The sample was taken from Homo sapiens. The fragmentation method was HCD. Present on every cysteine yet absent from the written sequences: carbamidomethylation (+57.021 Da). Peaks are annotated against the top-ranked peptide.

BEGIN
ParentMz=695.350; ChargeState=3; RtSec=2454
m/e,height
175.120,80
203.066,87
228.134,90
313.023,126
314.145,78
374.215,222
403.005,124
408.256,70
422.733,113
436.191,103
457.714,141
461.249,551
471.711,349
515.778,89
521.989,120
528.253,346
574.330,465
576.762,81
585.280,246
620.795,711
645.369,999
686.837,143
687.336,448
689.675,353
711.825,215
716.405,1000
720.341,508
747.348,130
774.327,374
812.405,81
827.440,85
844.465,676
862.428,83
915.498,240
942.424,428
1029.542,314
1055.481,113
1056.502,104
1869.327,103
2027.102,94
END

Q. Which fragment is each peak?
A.
y1: 175.120
y3: 374.215
y4: 461.249
y5: 574.330
y6: 645.369
y7: 716.405
y8: 844.465
y8++: 422.733
y9: 915.498
y10: 1029.542
b2: 203.066
b7: 774.327
b8++: 436.191
b9: 942.424
b9++: 471.711
b10++: 528.253
b11++: 585.280
b12++: 620.795
b14++: 720.341
b16++: 812.405
y8-NH3: 827.440
b11-NH3++: 576.762
b14-NH3++: 711.825
b15-NH3++: 747.348
precursor-NH3+++: 689.675
internal LN: 228.134
internal NAQ: 314.145

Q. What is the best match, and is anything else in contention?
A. SDVDKDNPALNAQAALSQAR - 0.99

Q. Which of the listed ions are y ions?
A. y1, y3, y4, y5, y6, y7, y8, y9 and y10.

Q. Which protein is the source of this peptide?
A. Protein ZNRD2 (ZNRD2, O60232), residues 78 to 97.

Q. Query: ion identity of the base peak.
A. m/z 716.405 = y7; the last 7 residues (AALSQAR), charge 1+.